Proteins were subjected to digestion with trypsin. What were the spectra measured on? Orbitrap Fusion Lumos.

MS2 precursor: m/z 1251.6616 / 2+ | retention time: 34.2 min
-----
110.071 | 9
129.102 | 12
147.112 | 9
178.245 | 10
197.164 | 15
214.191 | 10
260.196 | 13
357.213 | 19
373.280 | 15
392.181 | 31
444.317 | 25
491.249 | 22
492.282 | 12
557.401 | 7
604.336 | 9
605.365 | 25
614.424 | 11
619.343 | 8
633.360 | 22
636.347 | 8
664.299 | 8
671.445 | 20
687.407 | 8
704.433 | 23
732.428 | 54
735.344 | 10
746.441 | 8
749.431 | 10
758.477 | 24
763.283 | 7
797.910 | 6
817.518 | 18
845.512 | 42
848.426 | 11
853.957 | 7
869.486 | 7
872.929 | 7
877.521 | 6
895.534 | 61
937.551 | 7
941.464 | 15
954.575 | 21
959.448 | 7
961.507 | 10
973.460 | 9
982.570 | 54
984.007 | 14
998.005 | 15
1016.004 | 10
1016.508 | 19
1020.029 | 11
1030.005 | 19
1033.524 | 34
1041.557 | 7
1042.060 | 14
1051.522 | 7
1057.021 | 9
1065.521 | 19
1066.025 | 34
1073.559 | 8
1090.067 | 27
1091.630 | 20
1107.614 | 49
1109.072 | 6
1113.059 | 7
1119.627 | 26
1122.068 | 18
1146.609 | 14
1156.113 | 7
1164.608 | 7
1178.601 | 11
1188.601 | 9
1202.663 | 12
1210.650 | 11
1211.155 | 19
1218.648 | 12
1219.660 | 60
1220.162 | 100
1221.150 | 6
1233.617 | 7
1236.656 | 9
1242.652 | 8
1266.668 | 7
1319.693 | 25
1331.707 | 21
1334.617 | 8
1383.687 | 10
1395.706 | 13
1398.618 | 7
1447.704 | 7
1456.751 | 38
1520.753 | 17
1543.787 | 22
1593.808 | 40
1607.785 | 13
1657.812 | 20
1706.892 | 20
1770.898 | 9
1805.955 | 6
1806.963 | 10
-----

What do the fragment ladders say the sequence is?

The precursor ion (m/z 1251.6616, charge 2+) has a neutral mass of 2501.309 Da.

The y ions, taken from the C-terminus, build up from water plus a proton (19.018):
y1 147.112: +128.094 = K
y2 260.196: +113.084 = L/I
y3 373.280: +113.084 = L/I
y4 444.317: +71.037 = A
y5 557.401: +113.084 = L/I
y6 614.424: +57.023 = G
y7 671.445: +57.021 = G
y8 758.477: +87.032 = S
y9 895.534: +137.057 = H
y11 1107.614: +212.080 = a gap, perhaps D + P
y12 1236.656: +129.042 = E
y13 1383.687: +147.031 = M(+15.99)
y14 1520.753: +137.066 = H
y15 1657.812: +137.059 = H
y16 1770.898: +113.086 = L/I
Between the last y ion and the whole peptide (MH+): 731.42 = a gap of unknown composition

Start at 1.007 (a proton) and follow the b series from the N-terminus:
b ion 357.213: +356.206 = a gap of unknown composition
b ion 633.360: +276.147 = a gap, perhaps L/I + Y
b ion 732.428: +99.068 = V
b ion 845.512: +113.084 = L/I
b ion 982.570: +137.058 = H
b ion 1119.627: +137.057 = H
b ion 1266.668: +147.041 = M(+15.99)
b ion 1395.706: +129.038 = E
b ion 1607.785: +212.079 = a gap, perhaps D + P

These singly charged ions give only part of the sequence: [gap 356.206][gap 276.147]VLHHM[+15.9949]E[gap 212.079]HSGGLALLK. Mass does not tell L from I, so L stands for either.

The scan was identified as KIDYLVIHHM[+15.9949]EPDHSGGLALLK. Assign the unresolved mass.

Gap 356.206 -> KID (356.206)
Gap 276.147 -> YL (276.147)
Gap 212.079 -> PD (212.080)
Total: 2501.310 Da calculated, 2501.309 Da from the precursor.

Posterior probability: 0.99
Ion assignments:
Imm-H: 110.071
y1-H2O: 129.102
y1: 147.112
a2: 214.191
y2: 260.196
b3: 357.213
y3: 373.280
internal-IDY: 392.181
y4: 444.317
internal-DYLV: 491.249
y5: 557.401
a5: 605.365
y6: 614.424
b5: 633.360
y7: 671.445
a6: 704.433
b6: 732.428
y8: 758.477
a7: 817.518
b7: 845.512
b14²⁺: 872.929
y9-H2O: 877.521
y9: 895.534
a8: 954.575
b17²⁺: 973.460
b8: 982.570
b18²⁺: 1030.005
y19-CH4SO²⁺: 1041.557
y19-CH4SO²⁺ M+1: 1042.060
b19²⁺: 1065.521
b19²⁺ M+1: 1066.025
y19²⁺: 1073.559
a9: 1091.630
y11: 1107.614
b20-H2O²⁺: 1113.059
b9: 1119.627
b20²⁺: 1122.068
b21²⁺: 1178.601
b10-CH4SO: 1202.663
y12-H2O: 1218.648
p-CH4SO²⁺: 1219.660
p-CH4SO²⁺ M+1: 1220.162
y12: 1236.656
p-H2O²⁺: 1242.652
b10: 1266.668
y13-CH4SO: 1319.693
b11-CH4SO: 1331.707
y13: 1383.687
b11: 1395.706
y14-CH4SO: 1456.751
y14: 1520.753
b13-CH4SO: 1543.787
y15-CH4SO: 1593.808
b13: 1607.785
y15: 1657.812
y16-CH4SO: 1706.892
y16: 1770.898
y17-CH4SO: 1805.955
y17-CH4SO M+1: 1806.963